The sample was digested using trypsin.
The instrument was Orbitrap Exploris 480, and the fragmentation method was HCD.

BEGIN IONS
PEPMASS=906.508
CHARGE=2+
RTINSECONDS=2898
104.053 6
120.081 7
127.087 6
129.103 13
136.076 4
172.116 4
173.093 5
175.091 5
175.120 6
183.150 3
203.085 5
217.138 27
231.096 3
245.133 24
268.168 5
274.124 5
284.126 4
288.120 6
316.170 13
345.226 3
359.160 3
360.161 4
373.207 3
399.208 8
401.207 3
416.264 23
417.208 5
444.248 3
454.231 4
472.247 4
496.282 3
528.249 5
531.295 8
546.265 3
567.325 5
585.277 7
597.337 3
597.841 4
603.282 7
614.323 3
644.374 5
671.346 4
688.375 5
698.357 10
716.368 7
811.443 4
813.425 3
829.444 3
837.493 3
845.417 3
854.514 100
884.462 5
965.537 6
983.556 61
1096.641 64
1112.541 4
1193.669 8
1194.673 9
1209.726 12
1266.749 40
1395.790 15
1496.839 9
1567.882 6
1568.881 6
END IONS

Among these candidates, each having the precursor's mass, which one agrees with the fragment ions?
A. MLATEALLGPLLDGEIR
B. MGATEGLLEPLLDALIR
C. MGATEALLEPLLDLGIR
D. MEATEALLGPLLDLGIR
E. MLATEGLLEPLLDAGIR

Candidate E. Tally of matched b and y ions: 8 for A, 1 for B, 2 for C, 2 for D and 18 for E.

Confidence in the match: very high
Matched peaks:
m/z 104.053: immonium M
m/z 173.093: int. AT
m/z 175.120: y1
m/z 217.138: a2
m/z 245.133: b2
m/z 288.120: int. TEG
m/z 316.170: b3
m/z 345.226: y3
m/z 359.160: int. ATEG
m/z 399.208: b4-H2O
m/z 401.207: int. TEGL
m/z 416.264: y4
m/z 528.249: b5-H2O
m/z 531.295: y5
m/z 546.265: b5
m/z 585.277: b6-H2O
m/z 603.282: b6
m/z 644.374: y6
m/z 688.375: a7
m/z 698.357: b7-H2O
m/z 716.368: b7
m/z 811.443: b8-H2O
m/z 837.493: y8-NH3
m/z 854.514: y8
m/z 965.537: y9-H2O
m/z 983.556: y9
m/z 1096.641: y10
m/z 1209.726: y11
m/z 1266.749: y12
m/z 1395.790: y13
m/z 1496.839: y14
m/z 1567.882: y15
m/z 1568.881: y15 iso1